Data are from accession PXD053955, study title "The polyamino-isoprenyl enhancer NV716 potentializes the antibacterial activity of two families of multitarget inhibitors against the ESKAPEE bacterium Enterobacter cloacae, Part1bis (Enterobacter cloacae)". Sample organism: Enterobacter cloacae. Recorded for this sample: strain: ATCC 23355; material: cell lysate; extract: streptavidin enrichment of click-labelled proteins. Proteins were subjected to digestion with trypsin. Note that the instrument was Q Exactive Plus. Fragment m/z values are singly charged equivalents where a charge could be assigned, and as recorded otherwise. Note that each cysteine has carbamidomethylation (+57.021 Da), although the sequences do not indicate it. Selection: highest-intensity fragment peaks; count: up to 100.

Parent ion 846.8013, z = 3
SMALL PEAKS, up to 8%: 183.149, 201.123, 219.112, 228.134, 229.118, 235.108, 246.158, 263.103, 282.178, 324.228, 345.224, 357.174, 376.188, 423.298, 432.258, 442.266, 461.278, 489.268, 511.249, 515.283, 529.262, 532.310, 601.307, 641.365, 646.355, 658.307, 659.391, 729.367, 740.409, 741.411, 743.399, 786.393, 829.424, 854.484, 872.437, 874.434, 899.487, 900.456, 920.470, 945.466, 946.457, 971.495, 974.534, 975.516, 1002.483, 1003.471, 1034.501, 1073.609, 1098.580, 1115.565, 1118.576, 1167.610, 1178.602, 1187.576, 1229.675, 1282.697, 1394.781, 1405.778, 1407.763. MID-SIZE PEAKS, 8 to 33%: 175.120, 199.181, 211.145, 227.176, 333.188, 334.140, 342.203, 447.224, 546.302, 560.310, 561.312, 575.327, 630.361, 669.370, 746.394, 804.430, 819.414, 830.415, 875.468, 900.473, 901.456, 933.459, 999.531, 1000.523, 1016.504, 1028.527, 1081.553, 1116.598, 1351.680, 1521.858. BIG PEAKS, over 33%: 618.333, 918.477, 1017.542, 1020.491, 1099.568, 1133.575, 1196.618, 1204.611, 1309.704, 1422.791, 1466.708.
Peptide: GAVETAEKLEAPLIVVATQGGK[+43.0058]SAR
Confidence: 0.90
Precursor error: +0.3 ppm
Intensity explained: 53%
Bonds covered: 19 of 24
Neutral mass: 2537.382 Da
Order not shown by the fragments: G1-V3, T5-A6, A17-T18, G21-K22
Peak labels: 175.120 y1 +R, 246.158 y2 +A, 333.188 y3 +S, 561.312 y5 +GK[+43.0058], 618.333 y6 +G, 746.394 y7 +Q, 918.477 y9 +AT, 1017.542 y10 +V, 228.134 b3 +GAV, 357.174 b4 +E, 529.262 b6 +TA, 658.307 b7 +E, 786.393 b8 +K, 899.487 b9 +L, 1028.527 b10 +E, 1099.568 b11 +A, 1196.618 b12 +P, 1309.704 b13 +L, 1422.791 b14 +I, 1521.858 b15 +V, 601.307 y6-NH3, 729.367 y7-NH3, 829.424 y8-H2O, 830.415 y8-NH3, 900.473 y9-H2O, 901.456 y9-NH3, 999.531 y10-H2O, 1000.523 y10-NH3, 511.249 b6-H2O, 1081.553 b11-H2O, 1178.602 b12-H2O, 646.355 b13-H2O²⁺, 1405.778 b14-NH3, 183.149 internal-PL-CO, 199.181 internal-LI-CO, 201.123 internal-VE-CO, 211.145 internal-PL, 227.176 internal-LI, 229.118 internal-VE, 324.228 internal-PLI, 423.298 internal-PLIV, 442.266 internal-AEKL